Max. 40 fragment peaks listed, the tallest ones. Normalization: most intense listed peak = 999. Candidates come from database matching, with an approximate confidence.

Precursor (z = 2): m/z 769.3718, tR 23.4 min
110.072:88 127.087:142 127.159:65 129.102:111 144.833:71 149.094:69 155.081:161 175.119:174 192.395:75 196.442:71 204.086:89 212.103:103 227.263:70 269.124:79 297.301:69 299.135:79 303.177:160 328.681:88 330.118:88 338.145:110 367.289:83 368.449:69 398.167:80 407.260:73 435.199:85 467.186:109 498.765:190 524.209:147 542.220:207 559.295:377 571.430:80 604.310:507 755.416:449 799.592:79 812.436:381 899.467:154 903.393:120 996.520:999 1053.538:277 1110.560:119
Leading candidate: GESGPGGPSGPVGQAGAR [99%]
PTMs: none
Formula: C62H100N22O24
Theoretical neutral mass: 1536.7281 Da
Precursor error: +0.6 ppm
Share of listed intensity explained: 74%
Source protein: Collagen, type I, alpha 2 (COL1A2, A0A671TPX8)
Organism: Sparus aurata
Measured neutral mass: 1536.729 Da
Annotated peaks:
| m/z | ion |
|---|---|
| 996.520 | y11 |
| 604.310 | y14 2+ |
| 755.416 | y8 |
| 812.436 | y9 |
| 559.295 | y6 |
| 1053.538 | y12 |
| 542.220 | b7 |
| 498.765 | y11 2+ |
| 175.119 | y1 |
| 155.081 | internal GP |
| 303.177 | y3 |
| 899.467 | y10 |
| 524.209 | b7-H2O |
| 127.087 | internal GP-CO |
| 1110.560 | y13 |
| 467.186 | b6-H2O |
| 212.103 | internal GPG |
| 269.124 | internal GPGG |
| 299.135 | internal SGPG |

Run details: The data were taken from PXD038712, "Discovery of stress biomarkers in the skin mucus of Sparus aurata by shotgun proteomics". The sample material stems from Sparus aurata. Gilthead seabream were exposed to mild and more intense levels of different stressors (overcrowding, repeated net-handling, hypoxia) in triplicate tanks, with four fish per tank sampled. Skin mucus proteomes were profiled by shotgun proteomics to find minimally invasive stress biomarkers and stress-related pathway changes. Experimental condition: material: skin mucus; treatment: hypoxia. The digestion used trypsin. Acquisition was done on Q Exactive.